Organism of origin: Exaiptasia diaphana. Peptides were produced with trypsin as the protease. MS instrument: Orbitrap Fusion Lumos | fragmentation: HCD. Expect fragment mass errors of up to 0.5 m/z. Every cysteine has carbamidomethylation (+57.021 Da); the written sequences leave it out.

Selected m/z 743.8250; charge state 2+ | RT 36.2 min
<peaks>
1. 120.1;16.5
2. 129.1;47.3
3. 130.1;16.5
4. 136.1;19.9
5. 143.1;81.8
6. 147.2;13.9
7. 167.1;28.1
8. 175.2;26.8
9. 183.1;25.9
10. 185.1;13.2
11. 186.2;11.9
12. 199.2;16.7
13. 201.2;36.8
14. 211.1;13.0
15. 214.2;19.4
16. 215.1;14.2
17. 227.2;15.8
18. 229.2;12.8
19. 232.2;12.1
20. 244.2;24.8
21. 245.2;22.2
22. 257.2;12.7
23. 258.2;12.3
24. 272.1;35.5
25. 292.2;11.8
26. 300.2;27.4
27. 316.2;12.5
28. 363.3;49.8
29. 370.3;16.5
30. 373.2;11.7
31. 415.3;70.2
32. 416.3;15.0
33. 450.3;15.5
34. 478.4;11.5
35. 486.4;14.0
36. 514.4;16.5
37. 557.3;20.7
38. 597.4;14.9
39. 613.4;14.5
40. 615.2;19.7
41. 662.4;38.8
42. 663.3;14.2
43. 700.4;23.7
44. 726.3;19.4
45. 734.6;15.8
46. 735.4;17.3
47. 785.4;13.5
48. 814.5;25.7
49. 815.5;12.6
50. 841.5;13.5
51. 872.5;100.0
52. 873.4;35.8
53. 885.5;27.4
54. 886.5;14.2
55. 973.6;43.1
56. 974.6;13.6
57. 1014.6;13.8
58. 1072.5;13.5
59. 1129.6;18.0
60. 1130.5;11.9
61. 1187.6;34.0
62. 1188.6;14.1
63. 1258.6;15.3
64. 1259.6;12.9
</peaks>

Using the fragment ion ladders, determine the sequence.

For precursor m/z 743.8250 and charge 2+: neutral mass 1485.635 Da.

y series | from C-terminus | start H2O + H+ (19.018):
y1 175.2: +156.2 = R
y3 450.3: +275.1 = a gap, perhaps C(+57.02) + D, or F + K/Q, or K/Q + M(+15.99)
y4 613.4: +163.1 = Y
y5 700.4: +87.0 = S
y6 814.5: +114.1 = N
y7 885.5: +71.0 = A
y8 1014.6: +129.1 = E
y9 1129.6: +115.0 = D
y10 1258.6: +129.0 = E
Remaining mass between the last y ion and MH+: 228.0 = a gap, perhaps D + L/I, or E + V, or M + P, or N + N

That gives {228.0}EDEANSY{275.1}R; these steps do not settle the rest.

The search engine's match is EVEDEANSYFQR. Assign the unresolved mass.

- EV: calculated 228.111, observed 228.0
- FQ: calculated 275.127, observed 275.1
Total: 1485.637 Da calculated, 1485.635 Da from the precursor.

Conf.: firm
Peaks accounted for: 120.1 [imm F]; 136.1 [imm Y]; 175.2 [y1+]; 201.2 [a2+]; 211.1 [b2-H2O+]; 229.2 [b2+]; 450.3 [y3+]; 613.4 [y4+]; 700.4 [y5+]; 814.5 [y6+]; 815.5 [y6+ M+1]; 885.5 [y7+]; 886.5 [y7+ M+1]; 1014.6 [y8+]; 1129.6 [y9+]; 1130.5 [y9+ M+1]; 1258.6 [y10+]; 1259.6 [y10+ M+1]